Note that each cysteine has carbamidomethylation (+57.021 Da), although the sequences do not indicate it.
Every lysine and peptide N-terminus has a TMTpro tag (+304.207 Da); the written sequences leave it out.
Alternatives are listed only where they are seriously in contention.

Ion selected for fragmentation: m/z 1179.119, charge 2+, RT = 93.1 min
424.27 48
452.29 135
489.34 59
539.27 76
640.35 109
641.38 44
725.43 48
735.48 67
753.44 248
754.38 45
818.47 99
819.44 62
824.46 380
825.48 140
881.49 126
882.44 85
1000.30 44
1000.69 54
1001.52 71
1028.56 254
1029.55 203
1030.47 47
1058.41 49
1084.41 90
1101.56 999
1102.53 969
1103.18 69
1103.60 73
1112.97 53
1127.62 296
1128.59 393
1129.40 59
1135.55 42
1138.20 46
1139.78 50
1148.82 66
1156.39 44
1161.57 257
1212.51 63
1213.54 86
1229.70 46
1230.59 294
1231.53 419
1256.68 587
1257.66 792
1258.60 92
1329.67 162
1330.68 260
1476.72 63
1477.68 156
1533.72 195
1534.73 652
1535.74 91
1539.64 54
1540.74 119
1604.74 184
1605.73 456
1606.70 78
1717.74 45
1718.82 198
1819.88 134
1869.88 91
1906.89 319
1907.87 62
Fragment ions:
y4: 489.34
y7: 818.47
y10: 1101.56
y11: 1230.59
y12: 1329.67
y13: 1476.72
y14: 1533.72
y15: 1604.74
y16: 1717.74
b1: 452.29
b2: 539.27
b3: 640.35
b4: 753.44
b5: 824.46
b6: 881.49
b7: 1028.56
b8: 1127.62
b9: 1256.68
y11-H2O: 1212.51
y11-NH3: 1213.54
b4-H2O: 735.48
a1: 424.27
a4: 725.43
a7: 1000.69
b3 iso1: 641.38
b4 iso1: 754.38
y7 iso1: 819.44
b5 iso1: 825.48
b6 iso1: 882.44
b7 iso1: 1029.55
Top candidate: FSTLAGFVEPGESIEQSVR
Probability: 99%
Molecular formula: C99[13C]7H166N24[15N]2O34
Calculated mass: 2356.2235 Da
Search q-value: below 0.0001
Organism: Streptomyces formicae

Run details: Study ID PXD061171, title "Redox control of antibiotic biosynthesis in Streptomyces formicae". Species of origin: Streptomyces formicae. Experimental condition: material: whole-cell biomass; medium: SFM agar; time: 5 days growth. Digestion was done with trypsin. The mass spectrometer used was Orbitrap Eclipse, with CID as the fragmentation method. Fragment masses are of low resolution, good to about 0.5 m/z.